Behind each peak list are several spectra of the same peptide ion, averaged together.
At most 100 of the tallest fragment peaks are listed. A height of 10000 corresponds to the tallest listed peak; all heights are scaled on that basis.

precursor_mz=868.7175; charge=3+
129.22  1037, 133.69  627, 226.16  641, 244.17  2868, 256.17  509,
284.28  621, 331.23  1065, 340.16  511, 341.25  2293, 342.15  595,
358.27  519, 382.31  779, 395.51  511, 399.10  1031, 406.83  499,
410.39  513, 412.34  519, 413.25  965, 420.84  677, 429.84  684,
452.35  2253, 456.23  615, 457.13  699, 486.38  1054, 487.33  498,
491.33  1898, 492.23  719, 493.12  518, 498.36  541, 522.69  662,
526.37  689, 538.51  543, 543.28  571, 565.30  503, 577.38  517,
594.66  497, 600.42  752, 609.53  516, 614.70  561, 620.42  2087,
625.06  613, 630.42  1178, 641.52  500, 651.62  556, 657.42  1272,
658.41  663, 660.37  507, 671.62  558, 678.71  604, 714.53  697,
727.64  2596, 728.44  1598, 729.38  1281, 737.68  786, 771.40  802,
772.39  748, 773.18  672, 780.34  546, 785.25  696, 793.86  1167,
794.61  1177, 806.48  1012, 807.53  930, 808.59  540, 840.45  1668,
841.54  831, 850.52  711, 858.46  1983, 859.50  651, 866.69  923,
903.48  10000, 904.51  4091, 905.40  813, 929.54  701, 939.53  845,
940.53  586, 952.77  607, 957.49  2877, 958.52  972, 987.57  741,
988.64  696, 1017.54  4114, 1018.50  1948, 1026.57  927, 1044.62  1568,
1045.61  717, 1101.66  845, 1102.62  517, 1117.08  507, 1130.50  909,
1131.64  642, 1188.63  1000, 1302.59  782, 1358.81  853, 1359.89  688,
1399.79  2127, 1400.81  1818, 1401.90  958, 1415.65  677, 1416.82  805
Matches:
* KGGGGEGGGGGSVSGSGGGNLN[Deamidated]PWEC[Carbamidomethyl]SPK: 0.65
* KGGGGEGGGGGSVSGSGGGN[Deamidated]LNPWEC[Carbamidomethyl]SPK: 0.35
Same sequence; the site is what is uncertain.
Annotated peaks, taking the likeliest candidate: 129.22 y1-18, 244.17 y2, 331.23 y3, 429.84 b12^2, 452.35 y7^2, 486.38 b6, 491.33 y4, 492.23 y4 isotope, 526.37 b7-17, 543.28 b7, 600.42 b8, 620.42 y5, 657.42 b9, 658.41 b9 isotope, 714.53 b10, 771.40 b11, 793.86 b21^2, 806.48 y6, 840.45 b12-18, 841.54 b12-18 isotope, 858.46 b12, 859.50 b12 isotope, 903.48 y7, 904.51 y7 isotope, 929.54 a13, 939.53 b13-18, 957.49 b13, 958.52 b13 isotope, 1018.50 y8, 1026.57 b14-18, 1044.62 b14, 1045.61 b14 isotope, 1101.66 b15, 1102.62 b15 isotope, 1188.63 b16, 1416.82 y13

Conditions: The sample material stems from Zea mays. Tandem mass spectra were obtained by HCD. Fragments were measured at unit resolution, so match them within 0.5 m/z.